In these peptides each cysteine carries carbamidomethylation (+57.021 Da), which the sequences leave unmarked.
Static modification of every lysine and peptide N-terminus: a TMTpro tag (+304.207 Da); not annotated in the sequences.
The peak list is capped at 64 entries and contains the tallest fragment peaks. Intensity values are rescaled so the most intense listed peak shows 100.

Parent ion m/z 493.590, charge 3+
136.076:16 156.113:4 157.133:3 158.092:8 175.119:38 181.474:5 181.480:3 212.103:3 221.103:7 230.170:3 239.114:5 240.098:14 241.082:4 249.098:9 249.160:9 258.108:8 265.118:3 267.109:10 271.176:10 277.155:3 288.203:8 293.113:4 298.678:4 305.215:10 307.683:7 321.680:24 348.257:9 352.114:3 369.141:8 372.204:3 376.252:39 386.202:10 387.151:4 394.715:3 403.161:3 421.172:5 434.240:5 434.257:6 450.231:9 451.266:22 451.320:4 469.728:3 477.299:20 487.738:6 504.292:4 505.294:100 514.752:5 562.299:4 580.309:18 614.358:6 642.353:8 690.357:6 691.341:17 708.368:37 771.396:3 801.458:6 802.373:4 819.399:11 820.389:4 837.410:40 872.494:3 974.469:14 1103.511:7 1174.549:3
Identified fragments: 175.119 = y1+, 288.203 = y2+, 451.266 = y3+, 580.309 = y4+, 708.368 = y5+, 837.410 = y6+, 974.469 = y7+, 487.738 = y7++, 1103.511 = y8+, 376.252 = b1+, 505.294 = b2+, 642.353 = b3+, 321.680 = b3++, 771.396 = b4+, 386.202 = b4++, 450.231 = b5++, 514.752 = b6++, 158.092 = y1-NH3+, 271.176 = y2-NH3+, 434.240 = y3-NH3+, 562.299 = y4-H2O+, 690.357 = y5-H2O+, 691.341 = y5-NH3+, 819.399 = y6-H2O+, 820.389 = y6-NH3+, 348.257 = a1+, 477.299 = a2+, 614.358 = a3+, 239.114 = EH-CO internal, 240.098 = EQ-H2O internal, 249.098 = EH-H2O internal, 249.160 = YI-CO internal, 258.108 = EQ internal, 265.118 = EY-CO internal, 267.109 = EH internal, 277.155 = YI internal, 293.113 = EY internal, 369.141 = EQE-H2O internal, 387.151 = EQE internal, 403.161 = QEY-H2O internal, 421.172 = QEY internal, 136.076 = imm(Y), 305.215 = tag ion
Likeliest peptide: AEHEQEYIR
Assignment confidence: secure, 99%
Theoretical neutral mass: 1477.7486 Da
Bonds covered: 8 of 8
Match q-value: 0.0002

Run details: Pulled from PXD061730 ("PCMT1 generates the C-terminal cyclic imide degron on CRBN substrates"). Species listed for the study: Homo sapiens and Mus musculus. Experimental condition: run type: fraction series; material: hippocampus; tmt channels: wild type and Crbn knockout mice (4 each); fraction: 4. The peptides result from digestion with trypsin. Precursors were fragmented using HCD; instrument: Orbitrap Eclipse.